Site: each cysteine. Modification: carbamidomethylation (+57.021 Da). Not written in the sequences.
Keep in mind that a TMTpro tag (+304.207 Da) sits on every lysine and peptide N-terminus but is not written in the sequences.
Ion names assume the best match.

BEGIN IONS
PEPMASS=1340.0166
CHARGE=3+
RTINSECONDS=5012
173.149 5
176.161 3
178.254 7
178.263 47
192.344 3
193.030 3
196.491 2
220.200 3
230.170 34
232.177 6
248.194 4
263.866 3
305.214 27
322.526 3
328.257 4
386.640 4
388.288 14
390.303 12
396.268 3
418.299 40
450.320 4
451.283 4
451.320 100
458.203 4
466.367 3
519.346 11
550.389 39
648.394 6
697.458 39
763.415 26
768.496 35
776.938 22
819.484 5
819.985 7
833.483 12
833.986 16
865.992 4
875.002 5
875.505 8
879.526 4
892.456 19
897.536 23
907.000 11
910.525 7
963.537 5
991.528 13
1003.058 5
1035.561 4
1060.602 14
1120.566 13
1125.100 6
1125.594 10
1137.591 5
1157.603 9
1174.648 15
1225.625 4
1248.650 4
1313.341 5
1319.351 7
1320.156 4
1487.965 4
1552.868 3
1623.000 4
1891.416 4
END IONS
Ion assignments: 451.320 = y1 +K | 550.389 = y2 +V | 697.458 = y3 +F | 768.496 = y4 +A | 897.536 = y5 +E | 1060.602 = y6 +Y | 1174.648 = y7 +N | 418.299 = b1 +L | 519.346 = b2 +T | 648.394 = b3 +E | 763.415 = b4 +D | 892.456 = b5 +E | 991.528 = b6 +V | 1120.566 = b7 +E | 1552.868 = b8 +K | 776.938 = b8^2 | 833.483 = b9^2 +L | 907.000 = b10^2 +M[+15.9949] | 879.526 = y5-18 | 390.303 = a1 | 963.537 = a6 | 305.214 = cleaved tag | 833.986 = b9^2 M+1
Sequence: LTEDEVEKLM[+15.9949]AGQEDSNGCINYEAFVK
P(correct): 99%
Modifications: oxidation on M10 | Formula: C155[13C]21H280N36[15N]6O59S2 | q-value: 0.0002 | Protein match: Myosin light chain 3 (Myl3, P09542) | Location: 173-199

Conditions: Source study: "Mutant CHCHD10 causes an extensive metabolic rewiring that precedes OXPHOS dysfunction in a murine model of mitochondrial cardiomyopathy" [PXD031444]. Taxonomy: Mus musculus. The sample: material: heart. Enzyme: trypsin. Instrument: Orbitrap Fusion Lumos, HCD.